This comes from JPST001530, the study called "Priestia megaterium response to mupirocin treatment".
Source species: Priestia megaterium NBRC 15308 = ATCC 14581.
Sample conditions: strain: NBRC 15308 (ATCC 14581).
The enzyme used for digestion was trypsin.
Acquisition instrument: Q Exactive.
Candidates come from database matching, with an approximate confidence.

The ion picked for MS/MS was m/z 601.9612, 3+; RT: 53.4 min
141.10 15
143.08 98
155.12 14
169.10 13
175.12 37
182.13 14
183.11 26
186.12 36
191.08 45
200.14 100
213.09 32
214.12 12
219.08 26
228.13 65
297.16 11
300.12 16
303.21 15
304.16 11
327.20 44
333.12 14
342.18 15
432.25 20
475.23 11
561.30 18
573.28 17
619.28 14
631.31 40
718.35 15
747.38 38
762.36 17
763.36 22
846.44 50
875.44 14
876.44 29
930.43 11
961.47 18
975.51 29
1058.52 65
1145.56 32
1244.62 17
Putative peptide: SMNVQVSPDVWEERK (firm, 99%)
Mods: none; Molecular formula: C77H122N22O26S; Monoisotopic mass: 1802.8621 Da; Mass error: -0.2 ppm; Intensity explained: 36%; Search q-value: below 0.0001; From protein: Dihydroxy-acid dehydratase (ilvD, A0A0B6AKN3); Location: 511-525; Taxon: Priestia megaterium
Peaks accounted for: [(191.08, "a2"), (219.08, "b2"), (300.12, "int(SPD)"), (303.21, "y2"), (333.12, "b3"), (342.18, "int(NVQ)"), (432.25, "y3"), (561.30, "y4"), (573.28, "y9 2+"), (747.38, "y5"), (846.44, "y6"), (961.47, "y7"), (1058.52, "y8"), (1145.56, "y9"), (1244.62, "y10")]
Probable second peptide in the scan: NIVIMGVANDR, 2+, precursor 601.32. Ions: y1 175.12, b2 228.13, b3 327.20, y4 475.23, y6 631.31, y7 762.36, y8 875.44